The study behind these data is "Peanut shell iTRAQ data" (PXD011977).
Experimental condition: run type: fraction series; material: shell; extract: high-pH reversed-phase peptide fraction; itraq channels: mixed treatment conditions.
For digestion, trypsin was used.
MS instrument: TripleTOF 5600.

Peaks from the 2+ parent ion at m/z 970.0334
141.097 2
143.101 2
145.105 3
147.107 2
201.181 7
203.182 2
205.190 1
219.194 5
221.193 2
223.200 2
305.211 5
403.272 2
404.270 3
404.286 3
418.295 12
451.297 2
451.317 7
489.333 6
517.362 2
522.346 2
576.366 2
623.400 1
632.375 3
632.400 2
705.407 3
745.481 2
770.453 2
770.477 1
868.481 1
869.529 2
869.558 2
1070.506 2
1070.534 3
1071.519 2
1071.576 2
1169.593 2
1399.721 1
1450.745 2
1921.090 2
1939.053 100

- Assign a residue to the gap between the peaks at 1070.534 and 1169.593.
  Between the peaks lies a gap of 99.059, matching valine (V), for which the residue mass is 99.068.

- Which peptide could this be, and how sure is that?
  (itraq8)-IASEYSDVFTAK(itraq8) (0.99)

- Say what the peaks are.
  tag ion 305.211; b1 418.295; y1 451.317; b2 489.333; y2 522.346; b3 576.366; y3 623.400; b4 705.407; y4 770.477; b5 868.481; y5 869.529; b7 1070.534; b8 1169.593; b10-H2O 1399.721; y10 1450.745; parent 1939.053